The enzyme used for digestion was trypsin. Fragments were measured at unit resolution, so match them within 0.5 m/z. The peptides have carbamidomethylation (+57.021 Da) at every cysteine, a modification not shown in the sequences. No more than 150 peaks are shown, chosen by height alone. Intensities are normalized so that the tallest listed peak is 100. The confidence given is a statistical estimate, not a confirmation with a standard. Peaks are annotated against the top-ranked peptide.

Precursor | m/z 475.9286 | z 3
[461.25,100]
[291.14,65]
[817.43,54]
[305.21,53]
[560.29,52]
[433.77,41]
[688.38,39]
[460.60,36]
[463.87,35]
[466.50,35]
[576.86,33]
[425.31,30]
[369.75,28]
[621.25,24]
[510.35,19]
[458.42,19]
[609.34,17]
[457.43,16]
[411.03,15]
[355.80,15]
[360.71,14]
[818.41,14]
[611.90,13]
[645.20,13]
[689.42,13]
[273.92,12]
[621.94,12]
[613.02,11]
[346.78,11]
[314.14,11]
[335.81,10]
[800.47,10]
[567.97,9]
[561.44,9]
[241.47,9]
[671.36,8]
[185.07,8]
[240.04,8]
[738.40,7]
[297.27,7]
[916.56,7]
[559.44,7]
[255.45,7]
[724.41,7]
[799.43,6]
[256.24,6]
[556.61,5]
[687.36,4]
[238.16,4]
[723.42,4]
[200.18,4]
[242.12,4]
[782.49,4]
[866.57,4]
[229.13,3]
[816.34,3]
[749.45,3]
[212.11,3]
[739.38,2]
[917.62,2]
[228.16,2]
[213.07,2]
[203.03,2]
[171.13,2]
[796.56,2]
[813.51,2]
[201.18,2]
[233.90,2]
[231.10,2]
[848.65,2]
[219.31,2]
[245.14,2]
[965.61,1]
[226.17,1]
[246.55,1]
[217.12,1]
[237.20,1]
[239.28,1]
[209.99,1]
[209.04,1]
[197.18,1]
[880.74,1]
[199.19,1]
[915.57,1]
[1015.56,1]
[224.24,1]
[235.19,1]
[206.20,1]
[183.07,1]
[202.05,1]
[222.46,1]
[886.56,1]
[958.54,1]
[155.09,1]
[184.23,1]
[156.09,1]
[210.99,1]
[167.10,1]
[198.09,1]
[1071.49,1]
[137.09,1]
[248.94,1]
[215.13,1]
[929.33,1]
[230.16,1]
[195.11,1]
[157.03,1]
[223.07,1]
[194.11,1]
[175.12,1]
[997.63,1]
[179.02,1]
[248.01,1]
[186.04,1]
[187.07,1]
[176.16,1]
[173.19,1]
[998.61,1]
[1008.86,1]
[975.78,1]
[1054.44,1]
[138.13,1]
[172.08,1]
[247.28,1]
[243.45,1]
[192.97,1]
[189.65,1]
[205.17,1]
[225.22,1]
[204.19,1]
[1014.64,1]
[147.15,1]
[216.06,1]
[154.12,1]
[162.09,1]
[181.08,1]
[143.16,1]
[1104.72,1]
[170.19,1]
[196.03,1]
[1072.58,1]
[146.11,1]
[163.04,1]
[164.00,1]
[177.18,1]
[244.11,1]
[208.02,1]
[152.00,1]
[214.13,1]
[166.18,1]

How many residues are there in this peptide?
11 amino acid residues.

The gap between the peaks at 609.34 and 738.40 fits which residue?
The gap equals 129.06 and corresponds to glutamate (E), which has a residue mass of 129.04.

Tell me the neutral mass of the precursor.
Subtract 1.00728 from the m/z and multiply the result by 3: 1424.764 Da.

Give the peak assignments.
185.07 = y1, 305.21 = b5^2+, 314.14 = y2, 335.81 = y5-H2O^2+, 360.71 = b6-H2O^2+, 369.75 = b6^2+, 433.77 = b7^2+, 461.25 = y3, 510.35 = b4, 560.29 = y4, 561.44 = y4 isotope, 567.97 = y9-H2O^2+, 576.86 = y9^2+, 609.34 = b5, 621.25 = b10^2+, 645.20 = y10^2+, 671.36 = y5-NH3, 688.38 = y5, 689.42 = y5 isotope, 738.40 = b6, 739.38 = b6 isotope, 799.43 = y6-H2O, 817.43 = y6, 818.41 = y6 isotope, 866.57 = b7, 916.56 = y7, 917.62 = y7 isotope

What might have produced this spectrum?
HK[Label:13C(6)15N(2)]HVVEQVFER[Label:13C(6)15N(4)] [almost certain]